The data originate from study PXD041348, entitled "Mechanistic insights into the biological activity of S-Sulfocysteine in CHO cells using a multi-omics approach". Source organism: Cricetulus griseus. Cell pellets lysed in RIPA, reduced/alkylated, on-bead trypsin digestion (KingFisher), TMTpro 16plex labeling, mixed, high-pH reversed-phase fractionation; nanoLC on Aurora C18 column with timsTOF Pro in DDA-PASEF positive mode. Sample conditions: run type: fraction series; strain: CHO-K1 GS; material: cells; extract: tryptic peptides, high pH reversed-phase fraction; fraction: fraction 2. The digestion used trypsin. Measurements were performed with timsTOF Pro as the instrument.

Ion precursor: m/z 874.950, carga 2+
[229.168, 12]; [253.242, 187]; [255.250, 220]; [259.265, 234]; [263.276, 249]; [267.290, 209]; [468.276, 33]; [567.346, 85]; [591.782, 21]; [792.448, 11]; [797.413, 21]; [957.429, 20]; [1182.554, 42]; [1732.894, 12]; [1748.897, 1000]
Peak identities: 468.276 is b1; 567.346 is b2; 591.782 is y7^2; 792.448 is b4; 797.413 is y4; 1182.554 is y7; 1748.897 is p
Matches:
#1 [+304.2071]-YVPQC[+57.0215]GEC[+57.0215]K[+304.2071] [highly likely, 90%]
Molecular formula: C63[13C]14H123N15[15N]4O22S2
Monoisotopic mass: 1747.8883 Da
Share of listed intensity explained: 51%
Bond coverage: 4 of 8
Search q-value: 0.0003
Precursor neutral mass: 1747.885 Da
Specificity: one end was not made by the enzyme